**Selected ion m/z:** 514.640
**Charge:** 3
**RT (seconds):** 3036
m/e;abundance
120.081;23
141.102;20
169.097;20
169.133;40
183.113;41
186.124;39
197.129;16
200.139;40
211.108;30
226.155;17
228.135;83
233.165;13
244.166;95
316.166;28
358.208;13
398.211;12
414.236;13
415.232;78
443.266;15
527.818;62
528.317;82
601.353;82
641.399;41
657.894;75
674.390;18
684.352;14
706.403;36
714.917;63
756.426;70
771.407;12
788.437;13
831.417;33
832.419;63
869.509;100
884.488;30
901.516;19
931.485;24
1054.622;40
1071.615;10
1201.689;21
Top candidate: LNLFK(cam)LDLLGNPK
Conf.: probable, 90%
Mods: carbamidomethylation on K5
Elemental formula: C72H120N18O19
Calculated monoisotopic mass: 1540.8977 Da
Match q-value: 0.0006
Protein: Carboxylesterase 1D (Ces1d, Q8VCT4)
Taxon: Mus musculus
Precursor neutral mass: 1540.898 Da
Residues the ladder does not order: P12-K13
Annotation:
869.51,y8
244.17,y2
228.14,b2
601.35,y10^2
528.32,y5
415.23,y4
657.89,y11^2
756.43,y7
714.92,y12^2
527.82,y9^2
641.40,y6
1054.62,y9
200.14,a2
706.40,y12-NH3^2
211.11,b2-NH3
884.49,b7-NH3
120.08,imm F
1201.69,y10
901.52,b7
226.16,y2-H2O
358.21,y3
414.24,internal-K(cam)LD

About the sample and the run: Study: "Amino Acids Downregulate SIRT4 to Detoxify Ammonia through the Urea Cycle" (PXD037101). Organism of origin: Mus musculus. Experimental condition: material: liver; extract: carbamyl-lysine peptide immunoenrichment. Digested with trypsin. Setup: Orbitrap Fusion Lumos, HCD.